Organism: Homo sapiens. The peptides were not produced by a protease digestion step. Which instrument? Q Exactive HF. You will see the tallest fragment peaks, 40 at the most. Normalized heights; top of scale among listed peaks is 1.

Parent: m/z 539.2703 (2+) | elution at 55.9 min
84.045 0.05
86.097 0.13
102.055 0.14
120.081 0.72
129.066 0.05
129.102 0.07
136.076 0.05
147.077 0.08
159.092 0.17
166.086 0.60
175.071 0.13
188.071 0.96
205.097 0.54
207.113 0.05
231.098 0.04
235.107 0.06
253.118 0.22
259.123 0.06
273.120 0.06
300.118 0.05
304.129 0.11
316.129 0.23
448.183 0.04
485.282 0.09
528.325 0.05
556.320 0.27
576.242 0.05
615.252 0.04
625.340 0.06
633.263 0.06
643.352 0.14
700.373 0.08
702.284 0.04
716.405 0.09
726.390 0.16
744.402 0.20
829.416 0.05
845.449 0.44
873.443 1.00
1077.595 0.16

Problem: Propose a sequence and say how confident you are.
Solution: SRQLASTEW
Assignment confidence: almost certain

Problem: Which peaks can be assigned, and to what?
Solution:
- y1, 205.097
- b4, 485.282
- b5, 556.320
- b6, 643.352
- b7, 744.402
- b8, 873.443
- y2-H2O, 316.129
- b6-H2O, 625.340
- b7-H2O, 726.390
- a5, 528.325
- a7, 716.405
- a8, 845.449
- immonium E-H2O, 84.045
- immonium L/I, 86.097
- immonium E, 102.055
- immonium W, 159.092

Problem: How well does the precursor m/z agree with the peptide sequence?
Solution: Expected m/z 539.2698; deviation +0.9 ppm.

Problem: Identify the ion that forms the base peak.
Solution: At m/z 873.443 the ion is b8, which denotes the first 8 residues (SRQLASTE), charge 1+.

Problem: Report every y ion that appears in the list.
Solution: y1.

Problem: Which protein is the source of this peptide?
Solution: Dolichyl-diphosphooligosaccharide--protein glycosyltransferase subunit KCP2 (KRTCAP2, Q8N6L1), residues 27 to 35.